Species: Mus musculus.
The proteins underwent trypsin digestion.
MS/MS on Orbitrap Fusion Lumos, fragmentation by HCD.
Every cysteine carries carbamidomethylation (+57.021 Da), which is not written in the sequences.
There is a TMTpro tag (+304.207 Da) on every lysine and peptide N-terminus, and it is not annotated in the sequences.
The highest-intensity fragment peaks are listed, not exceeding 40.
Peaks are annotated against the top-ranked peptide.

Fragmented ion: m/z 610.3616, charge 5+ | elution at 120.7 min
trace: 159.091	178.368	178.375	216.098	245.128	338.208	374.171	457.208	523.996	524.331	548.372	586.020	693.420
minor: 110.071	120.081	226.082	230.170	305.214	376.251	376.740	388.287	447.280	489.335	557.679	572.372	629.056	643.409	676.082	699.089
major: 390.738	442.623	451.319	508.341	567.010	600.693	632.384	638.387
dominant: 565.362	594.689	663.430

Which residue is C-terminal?
Residue: lysine (K).

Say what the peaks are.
[(110.071, "H immonium"), (120.081, "F immonium"), (216.098, "int. SQ"), (245.128, "int. PF"), (305.214, "cleaved tag"), (374.171, "int. PFE"), (376.251, "b1"), (390.738, "b5^2+"), (442.623, "b7^3+"), (447.280, "b6^2+"), (451.319, "y1"), (489.335, "b2"), (508.341, "y2"), (523.996, "b9^3+"), (524.331, "b9^3+ isotope"), (565.362, "y3"), (567.010, "b10^3+"), (600.693, "b11^3+"), (638.387, "b12^3+"), (643.409, "b4"), (663.430, "b7^2+"), (676.082, "b13^3+"), (693.420, "y4")]

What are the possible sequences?
ALPGHLKPFETLLSQNQGGK (confidence 99%)

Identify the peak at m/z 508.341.
mz=508.341; ion=y2; description=the last 2 residues (GK), charge 1+

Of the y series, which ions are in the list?
y1, y2, y3 and y4.

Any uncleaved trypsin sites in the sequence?
No missed sites.

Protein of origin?
Glutathione S-transferase P 2 (Gstp2, P46425), residues 122 to 141 (not unique: other genes encoding it, 1).